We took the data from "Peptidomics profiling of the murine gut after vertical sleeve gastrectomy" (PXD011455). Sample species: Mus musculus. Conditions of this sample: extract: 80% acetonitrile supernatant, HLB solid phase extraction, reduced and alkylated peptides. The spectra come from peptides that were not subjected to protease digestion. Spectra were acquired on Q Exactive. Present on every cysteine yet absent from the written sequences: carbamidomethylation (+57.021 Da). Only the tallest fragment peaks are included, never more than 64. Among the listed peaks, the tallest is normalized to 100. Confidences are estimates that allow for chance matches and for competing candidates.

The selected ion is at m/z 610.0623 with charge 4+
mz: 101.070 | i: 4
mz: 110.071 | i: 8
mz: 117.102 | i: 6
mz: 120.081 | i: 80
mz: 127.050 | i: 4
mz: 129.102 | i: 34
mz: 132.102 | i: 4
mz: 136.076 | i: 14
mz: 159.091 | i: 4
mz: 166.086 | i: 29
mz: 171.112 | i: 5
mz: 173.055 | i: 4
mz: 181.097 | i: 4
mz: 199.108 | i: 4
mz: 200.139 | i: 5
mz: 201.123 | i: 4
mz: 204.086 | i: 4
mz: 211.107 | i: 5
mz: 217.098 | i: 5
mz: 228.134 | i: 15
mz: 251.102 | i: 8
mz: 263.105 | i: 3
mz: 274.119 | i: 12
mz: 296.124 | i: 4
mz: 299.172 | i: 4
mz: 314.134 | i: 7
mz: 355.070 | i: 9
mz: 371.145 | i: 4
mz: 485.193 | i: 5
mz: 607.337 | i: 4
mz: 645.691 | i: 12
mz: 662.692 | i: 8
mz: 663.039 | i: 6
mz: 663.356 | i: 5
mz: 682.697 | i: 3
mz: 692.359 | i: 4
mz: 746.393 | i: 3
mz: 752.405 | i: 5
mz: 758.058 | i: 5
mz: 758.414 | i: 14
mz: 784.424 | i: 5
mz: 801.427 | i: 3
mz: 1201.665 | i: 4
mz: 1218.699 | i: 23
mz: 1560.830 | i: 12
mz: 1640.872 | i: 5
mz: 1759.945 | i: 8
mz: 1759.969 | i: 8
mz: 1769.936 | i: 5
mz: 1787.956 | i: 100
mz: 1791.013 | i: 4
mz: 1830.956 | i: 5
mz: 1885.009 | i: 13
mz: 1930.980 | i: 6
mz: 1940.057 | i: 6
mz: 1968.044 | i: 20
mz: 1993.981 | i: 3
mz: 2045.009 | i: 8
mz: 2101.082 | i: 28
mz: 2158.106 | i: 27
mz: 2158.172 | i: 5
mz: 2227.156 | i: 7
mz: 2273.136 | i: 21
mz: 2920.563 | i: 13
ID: VQAKSWTLKKHFEGFPTDGNF
Chance of being right: 99%
Also possible: n/a
PTMs: none
Elemental formula: C114H165N29O31
Monoisotopic mass: 2436.2226 Da
Explained intensity: 59%
Bonds covered: 9 of 20
Protein: Prostaglandin reductase 1 (Ptgr1, Q91YR9)
Location: 2-22
Protein's organism: Mus musculus
Observed mass: 2436.220 Da
Peak assignments: {"101.070": "immonium Q", "110.071": "immonium H", "120.081": "immonium F", "159.091": "immonium W", "166.086": "y1", "171.112": "int(PT-CO)", "173.055": "int(DG)", "181.097": "int(PT-H2O)", "199.108": "int(PT)", "200.139": "a2", "211.107": "b2-NH3", "228.134": "b2", "263.105": "y2-NH3", "274.119": "int(SW)", "296.124": "int(PTD-H2O)", "299.172": "b3", "314.134": "int(PTD)", "662.692": "b17+++", "758.058": "b20+++", "801.427": "b7", "1759.969": "a15", "1769.936": "b15-H2O", "1787.956": "b15", "1885.009": "b16", "1968.044": "b17-H2O", "2101.082": "b18", "2158.106": "b19"}